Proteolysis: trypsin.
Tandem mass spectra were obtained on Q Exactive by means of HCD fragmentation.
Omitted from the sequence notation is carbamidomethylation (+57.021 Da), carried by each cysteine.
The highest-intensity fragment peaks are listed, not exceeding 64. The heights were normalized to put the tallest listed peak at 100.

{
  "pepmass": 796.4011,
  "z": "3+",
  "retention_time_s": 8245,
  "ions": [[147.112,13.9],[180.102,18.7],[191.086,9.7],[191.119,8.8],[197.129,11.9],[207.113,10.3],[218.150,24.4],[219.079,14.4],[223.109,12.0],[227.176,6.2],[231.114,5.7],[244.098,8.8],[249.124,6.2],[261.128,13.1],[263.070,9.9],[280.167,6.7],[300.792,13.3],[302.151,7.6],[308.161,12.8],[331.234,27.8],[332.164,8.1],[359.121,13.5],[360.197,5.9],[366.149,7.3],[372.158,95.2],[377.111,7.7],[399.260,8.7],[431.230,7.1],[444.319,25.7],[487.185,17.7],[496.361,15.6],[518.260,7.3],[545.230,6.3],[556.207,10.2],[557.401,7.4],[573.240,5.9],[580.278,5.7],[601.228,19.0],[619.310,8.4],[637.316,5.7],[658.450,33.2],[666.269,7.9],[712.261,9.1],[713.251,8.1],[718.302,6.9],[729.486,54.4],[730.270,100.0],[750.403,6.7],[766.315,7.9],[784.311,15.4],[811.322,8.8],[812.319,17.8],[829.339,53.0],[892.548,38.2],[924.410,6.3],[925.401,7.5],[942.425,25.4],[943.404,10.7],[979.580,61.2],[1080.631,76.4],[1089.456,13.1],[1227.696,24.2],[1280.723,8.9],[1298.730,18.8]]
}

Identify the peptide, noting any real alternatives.
1. [Gln->pyro-Glu]-QLM[Oxidation]DNEVLM[Oxidation]AFTSYATIILAK	near certain

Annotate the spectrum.
| m/z | ion |
|---|---|
| 147.11 | y1 |
| 191.09 | internal-M[Oxidation]A-CO |
| 197.13 | a2 |
| 207.11 | b2-H2O |
| 218.15 | y2 |
| 219.08 | internal-M[Oxidation]A |
| 227.18 | internal-II |
| 231.11 | internal-FT-H2O |
| 249.12 | internal-FT |
| 261.13 | internal-LM[Oxidation] |
| 263.07 | internal-M[Oxidation]D |
| 308.16 | b3-CH4SO |
| 331.23 | y3 |
| 332.16 | internal-LM[Oxidation]A |
| 359.12 | internal-DNE |
| 360.20 | internal-VLM[Oxidation] |
| 366.15 | internal-M[Oxidation]AF |
| 372.16 | b3 |
| 377.11 | internal-M[Oxidation]DN |
| 399.26 | internal-ATII |
| 431.23 | internal-VLM[Oxidation]A |
| 444.32 | y4 |
| 487.19 | b4 |
| 557.40 | y5 |
| 601.23 | b5 |
| 658.45 | y6 |
| 666.27 | b6-CH4SO |
| 712.26 | b6-H2O |
| 713.25 | b6-NH3 |
| 729.49 | y7 |
| 730.27 | b6 |
| 811.32 | b7-H2O |
| 812.32 | b7-NH3 |
| 829.34 | b7 |
| 892.55 | y8 |
| 924.41 | b8-H2O |
| 925.40 | b8-NH3 |
| 942.43 | b8 |
| 979.58 | y9 |
| 1080.63 | y10 |
| 1089.46 | b9 |
| 1227.70 | y11 |
| 1280.72 | y12-H2O |
| 1298.73 | y12 |

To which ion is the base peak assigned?
Assignment for m/z 730.270: b6, i.e. the first 6 residues (QLMDNE), charge 1+.

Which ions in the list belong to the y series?
y1, y2, y3, y4, y5, y6, y7, y8, y9, y10, y11 and y12.